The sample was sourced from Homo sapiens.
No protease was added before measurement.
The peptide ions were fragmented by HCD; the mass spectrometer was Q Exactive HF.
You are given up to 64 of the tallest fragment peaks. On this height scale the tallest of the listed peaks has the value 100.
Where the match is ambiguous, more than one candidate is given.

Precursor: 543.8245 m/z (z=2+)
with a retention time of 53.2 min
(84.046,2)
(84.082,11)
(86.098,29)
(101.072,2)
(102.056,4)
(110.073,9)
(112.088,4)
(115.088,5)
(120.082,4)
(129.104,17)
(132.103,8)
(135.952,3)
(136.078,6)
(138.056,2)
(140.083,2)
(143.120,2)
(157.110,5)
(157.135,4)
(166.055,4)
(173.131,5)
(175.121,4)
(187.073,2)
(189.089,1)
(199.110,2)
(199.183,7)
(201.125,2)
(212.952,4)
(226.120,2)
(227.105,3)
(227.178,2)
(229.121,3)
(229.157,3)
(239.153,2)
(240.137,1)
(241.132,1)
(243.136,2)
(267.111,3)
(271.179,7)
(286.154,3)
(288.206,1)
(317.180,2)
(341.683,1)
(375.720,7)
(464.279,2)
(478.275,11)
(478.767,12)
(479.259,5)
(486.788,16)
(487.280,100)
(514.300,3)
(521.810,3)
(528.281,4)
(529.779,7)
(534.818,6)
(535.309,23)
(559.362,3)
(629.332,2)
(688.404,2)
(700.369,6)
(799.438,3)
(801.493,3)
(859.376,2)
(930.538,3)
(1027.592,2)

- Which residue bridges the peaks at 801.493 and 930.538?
  A gap of 129.045 fits glutamate (E), residue mass 129.043.

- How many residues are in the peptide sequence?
  Length: 9 residues.

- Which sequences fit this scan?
  RELEGTLRL
Confidence: high

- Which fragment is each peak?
  immonium E-H2O 84.046
immonium L/I 86.098
immonium E 102.056
immonium R-NH3 112.088
y1 132.103
y2-NH3 271.179
b2 286.154
y2 288.206
b8++ 478.275
b4 528.281
prec-H2O++ 534.818
prec-NH3++ 535.309
y5 559.362
y6 688.404
b7 799.438
y7 801.493
y8 930.538

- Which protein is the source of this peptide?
  Spectrin beta chain, non-erythrocytic 5 (SPTBN5, Q9NRC6), residues 1724 to 1732.